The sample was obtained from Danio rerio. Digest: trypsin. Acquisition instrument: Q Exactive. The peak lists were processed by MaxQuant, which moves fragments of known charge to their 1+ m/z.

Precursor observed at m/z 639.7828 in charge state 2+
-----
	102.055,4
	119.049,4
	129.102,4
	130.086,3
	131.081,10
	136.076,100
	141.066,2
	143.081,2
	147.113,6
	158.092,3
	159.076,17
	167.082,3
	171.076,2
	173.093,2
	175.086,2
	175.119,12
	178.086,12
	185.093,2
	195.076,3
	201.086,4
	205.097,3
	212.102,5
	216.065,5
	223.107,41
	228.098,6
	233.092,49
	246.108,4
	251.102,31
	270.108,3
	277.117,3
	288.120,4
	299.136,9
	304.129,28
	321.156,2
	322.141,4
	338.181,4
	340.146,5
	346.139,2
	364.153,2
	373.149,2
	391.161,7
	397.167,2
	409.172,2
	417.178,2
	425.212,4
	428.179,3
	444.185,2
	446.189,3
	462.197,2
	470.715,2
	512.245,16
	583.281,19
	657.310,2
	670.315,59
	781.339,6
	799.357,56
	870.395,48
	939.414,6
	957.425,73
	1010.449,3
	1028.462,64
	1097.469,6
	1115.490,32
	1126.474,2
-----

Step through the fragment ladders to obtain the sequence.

Since the precursor at m/z 639.7828 has charge 2+, its neutral mass is 1277.551 Da.

For the y series, read from the C-terminus and start from water plus a proton (19.018):
y1 175.119: +156.101 = R
y2 338.181: +163.062 = Y
y3 425.212: +87.031 = S
y4 512.245: +87.033 = S
y5 583.281: +71.036 = A
y6 670.315: +87.034 = S
y7 799.357: +129.042 = E
y8 870.395: +71.038 = A
y9 957.425: +87.030 = S
y10 1028.462: +71.037 = A
y11 1115.490: +87.028 = S
From: last y ion; to: whole peptide (MH+); difference: 163.07 = Y

b-ion series, N-terminus onward, starting at 1.007 (a proton):
b2 251.102: +250.095 = a gap consistent with S + Y
b3 322.141: +71.039 = A
b4 409.172: +87.031 = S

Peptide: YSASAESASSYR | calculated mass: 1277.552 Da.

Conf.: near certain
Matched peaks:
| m/z | ion |
|---|---|
| 102.055 | immonium E |
| 131.081 | internal SA-CO |
| 136.076 | immonium Y |
| 141.066 | internal SA-H2O |
| 158.092 | y1-NH3 |
| 159.076 | internal SA |
| 173.093 | internal AE-CO |
| 175.119 | y1 |
| 201.086 | internal AE |
| 223.107 | a2 |
| 228.098 | internal SAS-H2O |
| 233.092 | b2-H2O |
| 246.108 | internal SAS |
| 251.102 | b2 |
| 270.108 | internal SAE-H2O |
| 288.120 | internal SAE |
| 304.129 | b3-H2O |
| 321.156 | y2-NH3 |
| 322.141 | b3 |
| 338.181 | y2 |
| 391.161 | b4-H2O |
| 409.172 | b4 |
| 425.212 | y3 |
| 462.197 | b5-H2O |
| 512.245 | y4 |
| 583.281 | y5 |
| 670.315 | y6 |
| 781.339 | y7-H2O |
| 799.357 | y7 |
| 870.395 | y8 |
| 939.414 | y9-H2O |
| 957.425 | y9 |
| 1010.449 | y10-H2O |
| 1028.462 | y10 |
| 1115.490 | y11 |